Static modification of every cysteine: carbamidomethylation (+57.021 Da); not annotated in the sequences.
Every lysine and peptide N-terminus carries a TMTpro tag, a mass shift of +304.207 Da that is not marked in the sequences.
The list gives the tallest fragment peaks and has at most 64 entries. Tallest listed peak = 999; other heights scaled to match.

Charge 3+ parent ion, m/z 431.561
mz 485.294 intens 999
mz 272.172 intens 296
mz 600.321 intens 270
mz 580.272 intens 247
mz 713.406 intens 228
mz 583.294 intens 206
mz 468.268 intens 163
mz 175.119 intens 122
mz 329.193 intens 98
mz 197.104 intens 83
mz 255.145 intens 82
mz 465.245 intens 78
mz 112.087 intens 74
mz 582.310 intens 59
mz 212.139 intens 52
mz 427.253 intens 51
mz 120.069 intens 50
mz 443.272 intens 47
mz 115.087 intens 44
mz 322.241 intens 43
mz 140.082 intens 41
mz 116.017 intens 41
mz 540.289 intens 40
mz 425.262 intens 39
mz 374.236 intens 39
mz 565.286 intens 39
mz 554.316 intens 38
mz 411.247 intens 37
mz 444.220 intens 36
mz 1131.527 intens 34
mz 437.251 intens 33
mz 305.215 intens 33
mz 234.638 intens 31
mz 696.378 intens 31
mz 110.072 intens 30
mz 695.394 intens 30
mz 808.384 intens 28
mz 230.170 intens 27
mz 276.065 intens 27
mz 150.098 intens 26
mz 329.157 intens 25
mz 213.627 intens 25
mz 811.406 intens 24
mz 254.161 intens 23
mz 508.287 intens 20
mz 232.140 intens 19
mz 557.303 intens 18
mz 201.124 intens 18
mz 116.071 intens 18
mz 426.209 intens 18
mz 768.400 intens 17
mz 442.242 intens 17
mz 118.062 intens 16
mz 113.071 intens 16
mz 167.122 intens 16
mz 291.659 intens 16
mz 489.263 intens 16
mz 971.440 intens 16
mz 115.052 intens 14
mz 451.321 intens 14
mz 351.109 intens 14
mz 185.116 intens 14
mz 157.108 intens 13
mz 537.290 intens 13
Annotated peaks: 175.119 is y(1) +R, 272.172 is y(2) +P, 485.294 is y(4) +GR, 600.321 is y(5) +N[Deamidated], 713.406 is y(6) +L, 465.245 is b(1) +C, 580.272 is b(2) +D, 808.384 is b(4) +LN[Deamidated], 157.108 is y(1)-18, 254.161 is y(2)-18, 255.145 is y(2)-17, 411.247 is y(3)-17, 468.268 is y(4)-17, 234.638 is y(4)-17^2, 583.294 is y(5)-17, 696.378 is y(6)-17, 811.406 is y(7)-17, 437.251 is a(1), 329.157 is internal-N[Deamidated]GR, 426.209 is internal-N[Deamidated]GRP, 442.242 is internal-LN[Deamidated]GR, 112.087 is imm R-17, 305.215 is intact tag
Leading candidate: CDLN[Deamidated]GRPR
Confidence: near certain, 99%
Molecular formula: C46[13C]7H90N16[15N]2O17S; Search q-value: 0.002; From protein: Protein OS-9 (OS9, Q13438); Position in protein: 181-188

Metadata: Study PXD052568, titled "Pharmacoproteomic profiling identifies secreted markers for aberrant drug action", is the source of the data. The sample material stems from Homo sapiens. The study profiled the effects of 46 drugs and 8 tool compounds with different levels of liver-injury concern on the secretome of HepaRG hepatocyte-like cells, using TMT-based proteomics. Intracellular thermal proteome profiling was used to link dysregulated mechanisms to extracellular markers. The sample: strain: HepaRG. Protein digestion was performed with trypsin.